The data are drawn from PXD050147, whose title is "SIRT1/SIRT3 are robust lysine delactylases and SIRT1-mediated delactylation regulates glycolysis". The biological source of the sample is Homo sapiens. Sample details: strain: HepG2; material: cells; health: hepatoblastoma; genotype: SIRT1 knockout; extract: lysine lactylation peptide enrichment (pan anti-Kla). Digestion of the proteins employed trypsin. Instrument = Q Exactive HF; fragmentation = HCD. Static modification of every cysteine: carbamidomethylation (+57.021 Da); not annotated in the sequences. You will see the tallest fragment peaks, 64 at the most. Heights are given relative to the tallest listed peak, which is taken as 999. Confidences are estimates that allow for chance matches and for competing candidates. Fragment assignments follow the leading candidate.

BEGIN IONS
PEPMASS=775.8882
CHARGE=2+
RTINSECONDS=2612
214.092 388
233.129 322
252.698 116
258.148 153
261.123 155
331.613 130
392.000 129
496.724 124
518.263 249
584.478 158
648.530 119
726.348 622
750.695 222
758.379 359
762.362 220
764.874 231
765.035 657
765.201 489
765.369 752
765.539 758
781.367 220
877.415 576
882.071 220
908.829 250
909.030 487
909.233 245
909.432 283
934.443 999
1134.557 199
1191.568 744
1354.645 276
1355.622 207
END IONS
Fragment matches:
518.263  int(PYGK(lac))
726.348  y12++
762.362  y6-H2O+
877.415  y7+
934.443  y8+
1134.557  y9+
1191.568  y10+
1354.645  y11+
Top hit: VPYGK(lac)GPSFNQER (confidence 90%)
Mods: lactylation on K5
Elemental formula: C69H103N19O22
Monoisotopic mass: 1549.7525 Da
Precursor error: +6.0 ppm
Share of listed intensity explained: 35%
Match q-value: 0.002
Organism: Homo sapiens
Precursor neutral mass: 1549.762 Da
Residues the ladder does not order: P7-R13